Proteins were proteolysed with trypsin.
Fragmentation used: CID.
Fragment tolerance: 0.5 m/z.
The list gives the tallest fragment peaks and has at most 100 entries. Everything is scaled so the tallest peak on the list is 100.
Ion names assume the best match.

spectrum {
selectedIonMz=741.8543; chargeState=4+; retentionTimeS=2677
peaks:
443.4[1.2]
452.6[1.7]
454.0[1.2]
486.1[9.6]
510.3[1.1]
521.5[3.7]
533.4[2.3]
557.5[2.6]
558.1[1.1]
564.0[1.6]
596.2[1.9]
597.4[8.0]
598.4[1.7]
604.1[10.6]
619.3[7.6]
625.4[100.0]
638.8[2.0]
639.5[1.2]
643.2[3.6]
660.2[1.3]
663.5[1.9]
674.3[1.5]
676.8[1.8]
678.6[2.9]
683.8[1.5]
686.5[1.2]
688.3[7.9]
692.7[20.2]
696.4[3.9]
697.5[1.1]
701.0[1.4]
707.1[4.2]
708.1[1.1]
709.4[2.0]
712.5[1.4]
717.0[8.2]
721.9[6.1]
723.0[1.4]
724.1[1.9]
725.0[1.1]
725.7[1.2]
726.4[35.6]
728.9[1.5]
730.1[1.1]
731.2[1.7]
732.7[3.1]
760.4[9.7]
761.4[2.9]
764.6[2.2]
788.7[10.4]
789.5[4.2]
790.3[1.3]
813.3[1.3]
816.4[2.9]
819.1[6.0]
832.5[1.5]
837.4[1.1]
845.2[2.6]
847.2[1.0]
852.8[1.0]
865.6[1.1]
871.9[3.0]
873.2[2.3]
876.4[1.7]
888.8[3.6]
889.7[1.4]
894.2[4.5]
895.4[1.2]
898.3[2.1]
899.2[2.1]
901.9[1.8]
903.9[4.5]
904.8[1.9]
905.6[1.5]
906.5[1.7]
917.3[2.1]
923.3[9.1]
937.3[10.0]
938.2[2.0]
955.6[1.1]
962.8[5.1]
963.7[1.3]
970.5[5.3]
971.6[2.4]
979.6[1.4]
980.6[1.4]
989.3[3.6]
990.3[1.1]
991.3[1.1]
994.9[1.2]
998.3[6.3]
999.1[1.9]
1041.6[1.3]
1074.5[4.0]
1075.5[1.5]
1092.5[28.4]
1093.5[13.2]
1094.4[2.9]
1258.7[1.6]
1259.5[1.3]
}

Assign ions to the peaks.
y5 (597.4), y6 (760.4), y8 (970.5), y8(2+) (486.1), y12(2+) (707.1), y13(2+) (788.7), y14(2+) (845.2), y16(2+) (937.3), y16(3+) (625.4), y19(3+) (726.4), b11 (1092.5), b11-H2O (1074.5), y5 M+1 (598.4), y8 M+1 (971.6), b11-H2O M+1 (1075.5), b11 M+1 (1093.5)

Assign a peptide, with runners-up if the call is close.
TPGPGTYDTSDPSIYKDKAPLYSM[+15.9949]TSR (0.99)

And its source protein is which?
Outer dense fiber protein 3 (CGI_10008688, K1PSE7), residues 176 to 202 (other genes whose proteins hold it: 2).